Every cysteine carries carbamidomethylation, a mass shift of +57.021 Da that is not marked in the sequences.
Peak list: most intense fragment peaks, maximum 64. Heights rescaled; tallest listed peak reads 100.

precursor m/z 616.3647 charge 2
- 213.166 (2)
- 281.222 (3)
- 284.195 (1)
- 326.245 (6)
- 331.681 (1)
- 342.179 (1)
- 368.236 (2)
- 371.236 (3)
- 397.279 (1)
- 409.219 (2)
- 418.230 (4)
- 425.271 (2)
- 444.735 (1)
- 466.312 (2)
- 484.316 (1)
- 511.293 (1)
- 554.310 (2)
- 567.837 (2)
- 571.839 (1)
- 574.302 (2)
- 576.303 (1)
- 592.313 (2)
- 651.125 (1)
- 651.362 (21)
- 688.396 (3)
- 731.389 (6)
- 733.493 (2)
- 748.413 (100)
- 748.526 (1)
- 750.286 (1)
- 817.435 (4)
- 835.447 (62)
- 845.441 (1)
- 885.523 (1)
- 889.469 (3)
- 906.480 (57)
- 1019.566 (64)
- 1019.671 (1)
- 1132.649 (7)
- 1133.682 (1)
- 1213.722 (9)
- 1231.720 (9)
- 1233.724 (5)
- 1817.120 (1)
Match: VLLASPPEHLR (confident, 99%)
Modifications: none
Monoisotopic mass: 1230.7085 Da
Share of listed intensity explained: 87%
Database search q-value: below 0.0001
Observed mass: 1230.715 Da
Residues whose order the peaks leave open: E8-R11
Fragment annotation:
b3: 326.245
b4: 397.279
y7-H2O^2+: 409.219
y7^2+: 418.230
y8-H2O^2+: 444.735
b5: 484.316
y4: 554.310
internal-PPEHL: 574.302
y5: 651.362
y6-NH3: 731.389
y6: 748.413
y7-H2O: 817.435
y7: 835.447
y8-NH3: 889.469
y8: 906.480
y9: 1019.566
y10: 1132.649
precursor: 1231.720

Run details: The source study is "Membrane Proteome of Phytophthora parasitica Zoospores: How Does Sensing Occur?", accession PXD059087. Source species: Phytophthora nicotianae. Recorded for this sample: material: zoospore flagella membrane fraction; time: zoospore stage; medium: V8 liquid medium, then 2% water agar for 7 days, zoospores released in water; extract: membrane-enriched (Mem-PER), SDS-PAGE gel band in-gel tryptic digest. Proteins were proteolysed with trypsin. Measurements were performed with timsTOF Pro as the instrument.